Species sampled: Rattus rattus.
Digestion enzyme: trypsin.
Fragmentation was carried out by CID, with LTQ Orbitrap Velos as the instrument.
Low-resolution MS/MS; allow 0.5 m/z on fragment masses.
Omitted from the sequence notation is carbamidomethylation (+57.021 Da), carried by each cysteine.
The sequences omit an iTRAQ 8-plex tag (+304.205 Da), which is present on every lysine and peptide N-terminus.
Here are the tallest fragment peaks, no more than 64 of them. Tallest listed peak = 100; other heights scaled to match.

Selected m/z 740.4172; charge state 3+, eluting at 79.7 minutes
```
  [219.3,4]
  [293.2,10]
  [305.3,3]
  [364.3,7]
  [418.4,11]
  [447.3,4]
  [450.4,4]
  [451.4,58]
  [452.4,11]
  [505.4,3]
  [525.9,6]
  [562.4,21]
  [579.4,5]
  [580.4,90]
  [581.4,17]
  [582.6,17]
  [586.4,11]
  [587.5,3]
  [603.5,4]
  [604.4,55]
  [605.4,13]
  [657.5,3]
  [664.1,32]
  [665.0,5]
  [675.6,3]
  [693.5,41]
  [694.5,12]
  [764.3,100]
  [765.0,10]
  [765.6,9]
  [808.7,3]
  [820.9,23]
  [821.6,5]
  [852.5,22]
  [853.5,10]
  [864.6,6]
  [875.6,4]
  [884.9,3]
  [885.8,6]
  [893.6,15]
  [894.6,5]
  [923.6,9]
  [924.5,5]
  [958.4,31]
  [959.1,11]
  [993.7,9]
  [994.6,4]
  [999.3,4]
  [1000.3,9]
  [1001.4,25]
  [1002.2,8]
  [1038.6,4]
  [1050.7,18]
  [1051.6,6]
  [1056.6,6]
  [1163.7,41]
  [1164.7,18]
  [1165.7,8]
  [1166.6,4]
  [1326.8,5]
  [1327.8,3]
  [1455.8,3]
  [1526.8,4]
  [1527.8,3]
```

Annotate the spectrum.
{"418.4": "b1", "447.3": "y5++", "451.4": "y1", "452.4": "y1 isotope", "505.4": "b2", "525.9": "b7++", "562.4": "y2-H2O", "580.4": "y2", "581.4": "y2 isotope", "582.6": "b8++", "586.4": "b3-H2O", "587.5": "b3-H2O isotope", "604.4": "b3", "605.4": "b3 isotope", "664.1": "b9++", "675.6": "y3-H2O", "693.5": "y3", "694.5": "y3 isotope", "764.3": "b11++", "808.7": "y11++", "820.9": "b12++", "864.6": "b5", "875.6": "y5-H2O", "884.9": "b13++", "893.6": "y5", "894.6": "y5 isotope", "993.7": "b6", "994.6": "b6 isotope", "1038.6": "y6-H2O", "1050.7": "b7", "1051.6": "b7 isotope", "1056.6": "y6", "1163.7": "b8", "1164.7": "b8 isotope", "1326.8": "b9", "1327.8": "b9 isotope", "1455.8": "b10", "1526.8": "b11", "1527.8": "b11 isotope"}

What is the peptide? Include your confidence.
LSVPYEGLYEALEK (prob. 0.99)